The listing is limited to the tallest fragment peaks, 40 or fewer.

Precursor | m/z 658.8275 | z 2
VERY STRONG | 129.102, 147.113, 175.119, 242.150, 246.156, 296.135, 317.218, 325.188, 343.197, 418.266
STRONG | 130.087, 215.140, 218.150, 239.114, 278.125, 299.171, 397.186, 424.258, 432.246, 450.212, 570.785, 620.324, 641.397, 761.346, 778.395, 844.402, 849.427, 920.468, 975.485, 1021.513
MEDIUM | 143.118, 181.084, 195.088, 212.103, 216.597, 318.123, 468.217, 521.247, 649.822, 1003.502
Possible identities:
* TGHTAAGTSTN[Deamidated]GIK	high, 98%
PTMs: deamidation on N11; Molecular formula: C53H89N17O22; Precursor error: +2.8 ppm; Explained intensity: 53%; Backbone bonds with an ion: 8 of 13; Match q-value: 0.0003; Protein's organism: Mus musculus; Measured neutral mass: 1315.640 Da; Order taken from the database: T1-H3, G7-T8, S9-T10, G12-I13
Peak assignments:
m/z 129.102: y1-18
m/z 130.087: y1-17
m/z 147.113: y1
m/z 195.088: internal-GH
m/z 239.114: internal-HT
m/z 278.125: b3-18
m/z 296.135: b3
m/z 317.218: y3
m/z 397.186: b4
m/z 432.246: y4
m/z 450.212: b5-18
m/z 468.217: b5
m/z 521.247: b6-18
m/z 570.785: y12-18^2
m/z 620.324: y6
m/z 649.822: precursor-18^2
m/z 778.395: y8
m/z 849.427: y9
m/z 920.468: y10
m/z 1003.502: y11-18
m/z 1021.513: y11

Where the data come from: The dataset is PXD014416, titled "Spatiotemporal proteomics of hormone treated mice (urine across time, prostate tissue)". In terms of species, the sample is from Mus musculus. Recorded for this sample: material: prostate; treatment: untreated; time: 8 weeks. The peptides come from proteins digested with trypsin. Precursors were fragmented using HCD; instrument: Q Exactive.